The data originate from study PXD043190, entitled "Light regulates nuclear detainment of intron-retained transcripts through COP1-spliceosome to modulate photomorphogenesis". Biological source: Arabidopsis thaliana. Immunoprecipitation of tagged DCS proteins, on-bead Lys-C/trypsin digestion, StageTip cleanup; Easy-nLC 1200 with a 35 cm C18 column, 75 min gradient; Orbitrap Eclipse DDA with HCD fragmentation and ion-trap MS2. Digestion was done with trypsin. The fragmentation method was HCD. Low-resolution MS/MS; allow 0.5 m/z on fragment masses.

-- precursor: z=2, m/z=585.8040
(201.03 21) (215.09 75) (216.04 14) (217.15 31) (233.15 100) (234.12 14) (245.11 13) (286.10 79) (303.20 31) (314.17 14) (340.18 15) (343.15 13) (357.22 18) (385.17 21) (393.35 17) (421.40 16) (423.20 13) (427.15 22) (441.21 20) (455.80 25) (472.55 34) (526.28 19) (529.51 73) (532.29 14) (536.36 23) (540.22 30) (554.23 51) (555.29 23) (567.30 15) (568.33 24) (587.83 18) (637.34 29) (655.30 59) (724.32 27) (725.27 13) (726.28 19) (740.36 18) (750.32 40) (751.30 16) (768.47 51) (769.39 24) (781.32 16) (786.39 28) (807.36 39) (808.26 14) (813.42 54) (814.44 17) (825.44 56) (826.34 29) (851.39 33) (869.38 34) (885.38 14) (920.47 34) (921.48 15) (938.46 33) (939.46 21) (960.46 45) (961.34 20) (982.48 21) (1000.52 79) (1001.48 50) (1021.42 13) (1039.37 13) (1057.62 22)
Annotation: y2 233.15, y7 786.39, y8 885.38, y9 1000.52, b3 286.10, b4 385.17, b7 724.32, b8 825.44, b9 938.46, b10 1039.37, y9-H2O 982.48, b8-H2O 807.36, b9-H2O 920.47, b10-H2O 1021.42, a4 357.22, b7 isotope 725.27, b8-H2O isotope 808.26, b8 isotope 826.34, b9-H2O isotope 921.48, b9 isotope 939.46, y9 isotope 1001.48
Sequence: AVDVSDHTITL 0.99
PTMs: none
Chemical formula: C50H83N13O19
Calculated monoisotopic mass: 1169.5928 Da
Error: +0.5 ppm
Intensity explained: 38%
Backbone bonds with an ion: 7 of 10
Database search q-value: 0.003
Termini: one end was not made by the enzyme
Order not fixed by the main ion series: A1-V2, S5-H7